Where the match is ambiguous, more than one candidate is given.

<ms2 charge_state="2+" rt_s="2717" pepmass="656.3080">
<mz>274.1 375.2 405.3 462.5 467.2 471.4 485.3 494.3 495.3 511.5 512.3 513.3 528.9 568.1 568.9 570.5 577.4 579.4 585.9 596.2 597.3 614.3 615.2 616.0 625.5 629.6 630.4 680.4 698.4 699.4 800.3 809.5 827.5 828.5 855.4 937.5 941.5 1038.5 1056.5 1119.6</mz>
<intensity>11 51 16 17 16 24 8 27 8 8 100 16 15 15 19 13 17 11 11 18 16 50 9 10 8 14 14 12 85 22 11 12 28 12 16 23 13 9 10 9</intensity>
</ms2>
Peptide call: (fo)-LNDNEWHTVR
Est. probability: 0.90
Modifications: formylation on the N-terminus; Chemical formula: C56H82N18O19; Theoretical neutral mass: 1310.6004 Da; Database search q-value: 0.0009; Measured neutral mass: 1310.601 Da
Matched peaks: 512.3 [y4], 698.4 [y5], 375.2 [y3], 614.3 [b5], 827.5 [y6], 471.4 [y7++], 937.5 [b7], 699.4 [y5 13C], 596.2 [b5-H2O], 467.2 [b4-H2O], 513.3 [y4 13C], 528.9 [y8++], 941.5 [y7], 680.4 [y5-H2O], 828.5 [y6 13C], 800.3 [b6], 585.9 [y9++], 274.1 [y2], 1056.5 [y8], 1119.6 [b9-H2O], 1038.5 [b8], 615.2 [b5 13C], 485.3 [b4]

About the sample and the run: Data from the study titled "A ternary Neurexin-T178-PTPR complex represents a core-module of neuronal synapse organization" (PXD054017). The study's record names Mus musculus and Rattus norvegicus. Experimental condition: material: brain membrane fraction; treatment: affinity purification with anti-NRX1-3; method: Orbitrap Elite, CID top10. enzyme=trypsin. Precursor fragmentation: CID. MS2 resolution: low (0.5 m/z tolerance).